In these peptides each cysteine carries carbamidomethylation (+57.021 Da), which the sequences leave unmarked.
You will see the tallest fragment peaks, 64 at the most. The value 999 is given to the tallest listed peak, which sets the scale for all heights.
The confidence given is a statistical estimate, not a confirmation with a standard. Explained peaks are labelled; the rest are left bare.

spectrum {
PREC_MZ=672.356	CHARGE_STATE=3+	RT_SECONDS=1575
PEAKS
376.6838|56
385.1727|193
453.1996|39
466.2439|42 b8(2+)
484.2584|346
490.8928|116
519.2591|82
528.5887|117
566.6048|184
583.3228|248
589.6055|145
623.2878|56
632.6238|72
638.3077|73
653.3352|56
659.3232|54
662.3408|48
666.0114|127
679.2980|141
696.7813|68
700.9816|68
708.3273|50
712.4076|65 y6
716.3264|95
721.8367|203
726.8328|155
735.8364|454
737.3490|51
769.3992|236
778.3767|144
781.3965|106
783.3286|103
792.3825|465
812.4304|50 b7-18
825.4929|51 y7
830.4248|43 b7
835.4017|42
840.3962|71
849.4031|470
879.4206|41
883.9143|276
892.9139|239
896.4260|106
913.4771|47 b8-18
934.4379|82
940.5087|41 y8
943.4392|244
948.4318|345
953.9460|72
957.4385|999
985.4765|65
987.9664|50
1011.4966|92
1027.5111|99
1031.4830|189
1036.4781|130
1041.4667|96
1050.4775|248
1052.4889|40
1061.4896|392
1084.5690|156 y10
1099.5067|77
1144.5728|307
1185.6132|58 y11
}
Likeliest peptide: RLSKEDTTGSDLYVGFVK (0.90)
Molecular formula: C89H143N23O30
Calculated monoisotopic mass: 2014.0371 Da
Backbone bonds with an ion: 5 of 17
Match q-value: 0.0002
Residues whose order the peaks leave open: R1-T7, G9-S10, Y13-K18

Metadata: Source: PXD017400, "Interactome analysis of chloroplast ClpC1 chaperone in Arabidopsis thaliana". Taxonomy: Arabidopsis thaliana. Recorded for this sample: material: rosette leaf, StrepTactin affinity eluate. Digestion: trypsin. The spectra were recorded on Q Exactive.